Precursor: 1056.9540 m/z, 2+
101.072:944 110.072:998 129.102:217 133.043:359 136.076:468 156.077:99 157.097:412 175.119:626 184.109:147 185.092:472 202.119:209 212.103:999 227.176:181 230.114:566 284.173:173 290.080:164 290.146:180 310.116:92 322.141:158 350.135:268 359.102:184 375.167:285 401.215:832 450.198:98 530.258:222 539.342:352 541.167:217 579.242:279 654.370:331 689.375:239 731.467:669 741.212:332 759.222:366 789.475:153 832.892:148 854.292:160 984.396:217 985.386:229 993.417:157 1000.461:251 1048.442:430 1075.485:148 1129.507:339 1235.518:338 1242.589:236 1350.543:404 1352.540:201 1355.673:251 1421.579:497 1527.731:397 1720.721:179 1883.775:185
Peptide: [Carbamidomethyl]-ATYGELADC[Carbamidomethyl]C[Carbamidomethyl]EKQEPER, probability 70%
Measured neutral mass: 2111.893 Da
Fragment assignments:
- 175.119: y1
- 401.215: y3
- 530.258: y4
- 1075.485: y8
- 1235.518: y9
- 1350.543: y10
- 1421.579: y11
- 1720.721: y14
- 230.114: b2
- 450.198: b4
- 579.242: b5
- 212.103: b2-H2O
- 375.167: b3-H2O
- 101.072: a1
- 202.119: a2
- 1048.442: prec-NH3^2
- 290.080: int C[Carbamidomethyl]E
- 322.141: int TYG
- 350.135: int YGE
- 133.043: immonium C(cam)
- 136.076: immonium Y

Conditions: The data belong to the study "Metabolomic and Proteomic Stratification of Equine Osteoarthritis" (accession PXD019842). Source species: Equus caballus. Recorded for this sample: material: synovial fluid; extract: native (no depletion). Proteins were cut into peptides with trypsin. Instrument of acquisition: Q Exactive.